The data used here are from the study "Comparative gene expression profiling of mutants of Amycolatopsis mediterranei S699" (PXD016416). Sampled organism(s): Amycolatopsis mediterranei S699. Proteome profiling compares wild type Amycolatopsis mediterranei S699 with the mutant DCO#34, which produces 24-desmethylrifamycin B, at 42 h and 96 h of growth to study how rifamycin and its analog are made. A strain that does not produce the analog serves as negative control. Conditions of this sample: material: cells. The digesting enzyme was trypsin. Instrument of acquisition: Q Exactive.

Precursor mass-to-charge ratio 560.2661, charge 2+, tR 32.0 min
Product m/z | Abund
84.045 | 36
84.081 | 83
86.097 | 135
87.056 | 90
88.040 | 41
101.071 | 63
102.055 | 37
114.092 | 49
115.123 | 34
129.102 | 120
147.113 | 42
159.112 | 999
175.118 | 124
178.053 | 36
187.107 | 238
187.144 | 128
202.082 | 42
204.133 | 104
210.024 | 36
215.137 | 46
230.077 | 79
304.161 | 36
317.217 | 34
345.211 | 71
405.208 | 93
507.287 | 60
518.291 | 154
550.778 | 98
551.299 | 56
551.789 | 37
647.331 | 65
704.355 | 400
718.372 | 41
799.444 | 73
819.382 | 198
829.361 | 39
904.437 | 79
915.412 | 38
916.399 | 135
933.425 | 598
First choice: SVNDGELTER (high, 99%)
Modified residues: none
Formula: C44H74N14O20
Monoisotopic mass: 1118.5204 Da
Error: -2.4 ppm
Intensity explained: 76%
Backbone bonds with an ion: 8 of 9
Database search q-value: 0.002
Source protein: Trigger factor (tig, A0A9R0UC52)
Position in protein: 367-376
Protein's organism: Amycolatopsis mediterranei
Observed mass: 1118.518 Da
Residues the ladder does not order: S1-V2
Labelled peaks: {"84.045": "imm E-H2O", "86.097": "imm L/I", "87.056": "imm N", "88.040": "imm D", "102.055": "imm E", "159.112": "a2", "175.118": "y1", "187.107": "b2", "187.144": "internal LT-CO", "202.082": "internal ND-CO", "215.137": "internal LT", "230.077": "internal ND", "304.161": "y2", "405.208": "y3", "518.291": "y4", "647.331": "y5", "704.355": "y6", "819.382": "y7", "915.412": "y8-H2O", "916.399": "y8-NH3", "933.425": "y8"}